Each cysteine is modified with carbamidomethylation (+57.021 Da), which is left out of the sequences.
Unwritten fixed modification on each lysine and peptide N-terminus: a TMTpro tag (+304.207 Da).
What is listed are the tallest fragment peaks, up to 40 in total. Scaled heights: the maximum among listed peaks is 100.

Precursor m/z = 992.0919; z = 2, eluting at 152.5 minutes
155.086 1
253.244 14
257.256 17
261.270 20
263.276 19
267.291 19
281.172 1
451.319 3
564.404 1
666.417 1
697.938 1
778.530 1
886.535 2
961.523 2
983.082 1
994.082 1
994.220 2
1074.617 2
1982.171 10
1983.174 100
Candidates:
1. NLQSDVLMTIIK (prob. 90%)
Mods: only the fixed ones
Theoretical neutral mass: 1982.1731 Da
Mass error: -2.0 ppm
Intensity explained: 50%
Cleavages seen: 5 of 11
Observed mass: 1982.169 Da
Ions assigned: 451.319 y1, 564.404 y2, 778.530 y4, 961.523 b6, 983.082 parent-H2O 2+, 1074.617 b7, 1983.174 parent

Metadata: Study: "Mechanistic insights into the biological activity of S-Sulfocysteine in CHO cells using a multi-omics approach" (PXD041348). Taxonomy: Cricetulus griseus. Sample details: run type: fraction series; strain: CHO-K1 GS; material: cells; extract: tryptic peptides, high pH reversed-phase fraction; fraction: fraction 4. Enzyme used for proteolysis: trypsin. Measured on timsTOF Pro.